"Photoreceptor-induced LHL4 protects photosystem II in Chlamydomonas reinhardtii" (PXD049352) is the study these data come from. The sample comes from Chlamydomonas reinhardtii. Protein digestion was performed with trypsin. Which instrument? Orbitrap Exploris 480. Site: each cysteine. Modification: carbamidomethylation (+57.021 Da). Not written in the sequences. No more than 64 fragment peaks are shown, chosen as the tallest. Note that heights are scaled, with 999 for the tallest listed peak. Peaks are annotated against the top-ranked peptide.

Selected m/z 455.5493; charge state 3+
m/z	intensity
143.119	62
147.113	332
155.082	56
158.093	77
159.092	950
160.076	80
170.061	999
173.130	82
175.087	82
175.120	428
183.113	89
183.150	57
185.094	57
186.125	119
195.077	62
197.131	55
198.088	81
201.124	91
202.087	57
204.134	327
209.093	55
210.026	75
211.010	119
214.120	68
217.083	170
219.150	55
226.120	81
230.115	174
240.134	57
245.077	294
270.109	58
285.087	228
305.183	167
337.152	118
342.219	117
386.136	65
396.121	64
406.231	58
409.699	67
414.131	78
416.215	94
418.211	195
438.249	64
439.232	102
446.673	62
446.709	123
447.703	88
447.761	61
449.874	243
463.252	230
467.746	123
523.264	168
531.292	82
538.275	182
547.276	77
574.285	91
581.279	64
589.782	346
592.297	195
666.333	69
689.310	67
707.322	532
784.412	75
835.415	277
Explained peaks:
ion	m/z
y(1)	147.11
y(2)	204.13
y(3)	305.18
y(4)	406.23
y(5)	463.25
y(6)	592.30
y(7)	707.32
y(8)	835.42
y(8) 2+	418.21
y(9) 2+	467.75
y(11) 2+	589.78
y(2)-H2O	186.13
y(6)-H2O	574.29
y(7)-H2O	689.31
y(8)-NH3 2+	409.70
y(10)-H2O 2+	523.26
p-NH3 3+	449.87
int DE-CO	217.08
int DE	245.08
immonium W	159.09
Potential peptides:
- WDEVKDEGTTGK	high
Modified residues: none | Formula: C58H89N15O23 | Theoretical neutral mass: 1363.6256 Da | Mass error: +0.4 ppm | Cleavages seen: 10 of 11 | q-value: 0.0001 | Protein: Uncharacterized protein (CHLRE_03g210961v5, A8JBW3) | Position in protein: 76-87 | Organism: Chlamydomonas reinhardtii | Precursor neutral mass: 1363.626 Da | Residues the ladder does not order: D2-E3